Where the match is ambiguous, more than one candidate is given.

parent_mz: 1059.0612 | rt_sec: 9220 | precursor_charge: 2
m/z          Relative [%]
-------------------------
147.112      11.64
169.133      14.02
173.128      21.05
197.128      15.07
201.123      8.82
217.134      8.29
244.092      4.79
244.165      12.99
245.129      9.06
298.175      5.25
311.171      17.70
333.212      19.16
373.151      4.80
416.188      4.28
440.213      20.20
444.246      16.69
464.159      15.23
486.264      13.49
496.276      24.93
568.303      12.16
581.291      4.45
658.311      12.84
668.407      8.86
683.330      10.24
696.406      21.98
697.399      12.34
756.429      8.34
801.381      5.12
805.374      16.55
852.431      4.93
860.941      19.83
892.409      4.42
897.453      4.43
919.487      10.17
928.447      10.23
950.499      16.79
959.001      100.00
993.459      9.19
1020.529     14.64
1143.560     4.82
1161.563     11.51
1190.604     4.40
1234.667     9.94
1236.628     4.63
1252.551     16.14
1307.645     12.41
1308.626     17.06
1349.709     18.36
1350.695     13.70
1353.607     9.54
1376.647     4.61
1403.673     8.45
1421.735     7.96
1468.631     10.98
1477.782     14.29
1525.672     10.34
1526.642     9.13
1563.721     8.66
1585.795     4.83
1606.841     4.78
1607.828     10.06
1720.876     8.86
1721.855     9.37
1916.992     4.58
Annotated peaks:
- y1, 147.11
- int PV-CO, 169.13
- a2, 173.13
- int PV, 197.13
- b2, 201.12
- int NE, 244.09
- b3, 298.18
- int PVN, 311.17
- y3, 333.21
- int PVNE, 440.21
- y4, 496.28
- int PVNEK, 568.30
- int PVNEKD, 683.33
- y6, 756.43
- y14-NH3^2+, 852.43
- y14^2+, 860.94
- y7, 919.49
- y16^2+, 959.00
- y8, 1020.53
- y10, 1234.67
- y12, 1477.78
- y13, 1606.84
- y14, 1720.88
- y16, 1916.99
Putative IDs:
- SIPVNEKDTLTYFIYSVK (firm)
Precursor mass error: -0.6 ppm
Share of listed intensity explained: 49%
Source protein: Histone deacetylase complex subunit SAP30 (SAP30, O75446)
Position in protein: 188-205
Measured neutral mass: 2116.108 Da

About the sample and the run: Sample source (organism): Homo sapiens. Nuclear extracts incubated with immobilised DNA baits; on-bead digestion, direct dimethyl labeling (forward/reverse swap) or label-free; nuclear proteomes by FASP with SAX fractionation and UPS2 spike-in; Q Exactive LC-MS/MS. Recorded for this sample: strain: K562; treatment: none (nuclear proteome); extract: nuclear extract, FASP digest; method: label-free, SAX fractionation; fraction: SAX pH 3. The peptides result from digestion with trypsin. The experiment used HCD for fragmentation.